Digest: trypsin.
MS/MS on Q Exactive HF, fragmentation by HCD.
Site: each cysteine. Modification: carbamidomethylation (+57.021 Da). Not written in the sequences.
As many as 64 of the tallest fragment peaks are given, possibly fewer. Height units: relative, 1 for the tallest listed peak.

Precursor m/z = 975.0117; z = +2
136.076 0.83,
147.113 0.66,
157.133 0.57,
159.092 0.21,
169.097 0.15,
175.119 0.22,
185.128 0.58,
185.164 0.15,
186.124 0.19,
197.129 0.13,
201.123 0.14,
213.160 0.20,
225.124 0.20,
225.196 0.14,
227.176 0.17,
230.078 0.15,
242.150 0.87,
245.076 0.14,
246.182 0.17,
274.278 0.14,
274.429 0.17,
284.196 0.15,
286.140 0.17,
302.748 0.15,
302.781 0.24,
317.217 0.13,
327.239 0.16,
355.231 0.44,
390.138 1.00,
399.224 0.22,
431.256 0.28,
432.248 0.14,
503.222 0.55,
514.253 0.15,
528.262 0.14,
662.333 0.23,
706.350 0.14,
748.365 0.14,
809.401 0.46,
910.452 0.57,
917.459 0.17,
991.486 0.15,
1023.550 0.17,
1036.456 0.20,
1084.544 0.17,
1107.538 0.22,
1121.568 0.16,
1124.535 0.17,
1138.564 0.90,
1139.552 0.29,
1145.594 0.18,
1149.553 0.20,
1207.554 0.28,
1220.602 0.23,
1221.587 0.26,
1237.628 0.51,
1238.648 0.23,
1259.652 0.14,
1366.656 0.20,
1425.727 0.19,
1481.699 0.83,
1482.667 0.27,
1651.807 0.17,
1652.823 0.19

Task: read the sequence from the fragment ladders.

The precursor m/z of 975.0117 at charge 2+ translates to a neutral mass of 1948.009 Da.

Reading from the C-terminal end, the y series starts at water plus a proton (19.018):
y1 147.113: +128.095 = K
y2 246.182: +99.069 = V
y3 317.217: +71.035 = A
y4 432.248: +115.031 = D
y6 662.333: +230.085 = perhaps E + T (order unknown)
y7 809.401: +147.068 = F
y8 910.452: +101.051 = T
y9 1023.550: +113.098 = L/I
y10 1138.564: +115.014 = D
y11 1237.628: +99.064 = V
y12 1366.656: +129.028 = E
y13 1481.699: +115.043 = D
y15 1651.807: +170.108 = perhaps A + V, or G + L/I (order unknown)
The whole peptide (MH+) lies 297.21 above the last y ion, matching a stretch of undetermined residues

In the b series, reading runs from the N-terminus and begins at a proton (1.007):
b2 185.128: +184.121 = perhaps A + L/I (order unknown)
b4 355.231: +170.103 = perhaps A + V, or G + L/I (order unknown)

Between the cleavages of b 185.128 and y 1651.807, by the precursor mass: 113.09 = L/I
Between the cleavages of b 355.231 and y 1651.807, by the precursor mass: 57.01 = G
Between the cleavages of b 355.231 and y 1481.699, by the precursor mass: 113.09 = L/I

Result: (184.121 Da)LGLDEVDLTF(230.085 Da)DAVK, incomplete where a mass is shown. L is written for L/I.

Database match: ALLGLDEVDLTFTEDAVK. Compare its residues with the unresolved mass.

184.121 Da is AL, whose residues add up to 184.121.
230.085 Da is TE, whose residues add up to 230.090.
Its calculated mass is 1948.004 Da, and the precursor gives 1948.009.

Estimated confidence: 99%
What each peak is:
1138.564: y10
1481.699: y13
147.113: y1
185.128: b2
157.133: a2
910.452: y8
1237.628: y11
809.401: y7
355.231: b4
1220.602: y11-NH3
662.333: y6
399.224: internal LGLD
1366.656: y12
1652.823: y15 M+1
1023.550: y9
1651.807: y15
246.182: y2
286.140: internal GLD
327.239: a4
284.196: internal LLG
432.248: y4
317.217: y3